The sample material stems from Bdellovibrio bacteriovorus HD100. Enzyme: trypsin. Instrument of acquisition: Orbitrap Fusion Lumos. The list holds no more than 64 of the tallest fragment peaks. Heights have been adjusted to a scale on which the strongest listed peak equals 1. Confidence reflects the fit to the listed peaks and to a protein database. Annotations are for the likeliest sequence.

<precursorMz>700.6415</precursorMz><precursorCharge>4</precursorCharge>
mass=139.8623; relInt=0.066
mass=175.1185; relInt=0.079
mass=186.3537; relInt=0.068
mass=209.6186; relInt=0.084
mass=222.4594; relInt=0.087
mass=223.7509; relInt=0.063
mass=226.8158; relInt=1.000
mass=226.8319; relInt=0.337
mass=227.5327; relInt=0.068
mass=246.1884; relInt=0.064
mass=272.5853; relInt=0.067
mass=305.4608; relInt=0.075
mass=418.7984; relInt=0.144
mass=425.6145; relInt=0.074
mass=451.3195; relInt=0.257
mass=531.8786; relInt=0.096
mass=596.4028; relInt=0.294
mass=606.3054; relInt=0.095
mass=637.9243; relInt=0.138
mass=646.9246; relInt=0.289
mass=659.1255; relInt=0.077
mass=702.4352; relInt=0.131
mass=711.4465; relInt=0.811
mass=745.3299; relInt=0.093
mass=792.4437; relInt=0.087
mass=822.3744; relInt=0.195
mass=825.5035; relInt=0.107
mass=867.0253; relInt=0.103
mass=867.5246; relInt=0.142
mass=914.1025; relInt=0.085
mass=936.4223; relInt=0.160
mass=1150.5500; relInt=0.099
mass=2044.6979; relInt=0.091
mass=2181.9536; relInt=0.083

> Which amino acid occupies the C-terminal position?
Arginine (R)

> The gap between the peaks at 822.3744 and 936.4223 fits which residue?
The residue mass of asparagine (N) is 114.0429, which matches the gap of 114.0479.

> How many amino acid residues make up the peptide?
Its length is 19 residues.

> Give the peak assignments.
175.1185 y1
418.7984 b2^2
531.8786 b4^2
596.4028 b5^2
606.3054 y5
637.9243 b6-H2O^2
646.9246 b6^2
702.4352 b7-H2O^2
711.4465 b7^2
822.3744 y7
825.5035 b9^2
867.0253 b10-H2O^2
867.5246 b10-NH3^2
936.4223 y8
1150.5500 y10

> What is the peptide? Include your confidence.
{"[+304.2071]-K[+304.2071]VLLETEVETLNSEMNSVR": 0.99}

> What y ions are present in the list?
y1, y5, y7, y8 and y10.

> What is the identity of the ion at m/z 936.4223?
The signal at m/z 936.4223 is annotated y8: the last 8 residues (NSEMNSVR), charge 1+.

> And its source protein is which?
Chromosome partition protein Smc (smc, Q6MNS9), residues 796 to 814.

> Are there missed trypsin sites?
No cut occurred after K1, so the count is 1.